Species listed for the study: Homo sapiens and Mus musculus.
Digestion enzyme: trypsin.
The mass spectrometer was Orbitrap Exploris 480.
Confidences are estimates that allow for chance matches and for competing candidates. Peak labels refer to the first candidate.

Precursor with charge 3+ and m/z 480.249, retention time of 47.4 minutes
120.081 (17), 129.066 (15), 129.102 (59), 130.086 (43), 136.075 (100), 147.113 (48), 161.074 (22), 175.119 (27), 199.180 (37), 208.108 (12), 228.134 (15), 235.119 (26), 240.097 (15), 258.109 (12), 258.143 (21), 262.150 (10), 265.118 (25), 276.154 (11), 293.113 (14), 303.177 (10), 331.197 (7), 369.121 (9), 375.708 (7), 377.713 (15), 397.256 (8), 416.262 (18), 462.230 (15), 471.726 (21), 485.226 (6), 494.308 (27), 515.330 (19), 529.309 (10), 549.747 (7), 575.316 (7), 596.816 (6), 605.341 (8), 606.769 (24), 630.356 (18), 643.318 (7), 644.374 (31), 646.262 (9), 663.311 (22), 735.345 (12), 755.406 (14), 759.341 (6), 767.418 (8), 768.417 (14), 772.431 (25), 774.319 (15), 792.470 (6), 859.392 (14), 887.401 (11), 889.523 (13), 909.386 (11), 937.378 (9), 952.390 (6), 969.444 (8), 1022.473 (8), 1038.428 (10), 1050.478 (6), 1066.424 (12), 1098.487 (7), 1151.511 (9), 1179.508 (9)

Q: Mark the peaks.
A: 147.113 -> y1 +K, 397.256 -> y3 +HI, 494.308 -> y4 +P, 792.470 -> y7 +GLQ, 889.523 -> y8 +P, 293.113 -> b2 +YE, 129.102 -> y1-H2O, 130.086 -> y1-NH3, 605.341 -> y5-NH3, 303.177 -> y5-NH3(2+), 265.118 -> a2, 136.075 -> imm Y

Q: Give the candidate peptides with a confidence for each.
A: YEEQPGLQPHIK
Reliability: 99%

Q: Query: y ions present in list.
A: y1, y3, y4, y7 and y8.

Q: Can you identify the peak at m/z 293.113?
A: m/z 293.113 is labelled b2, which refers to the first 2 residues (YE), charge 1+.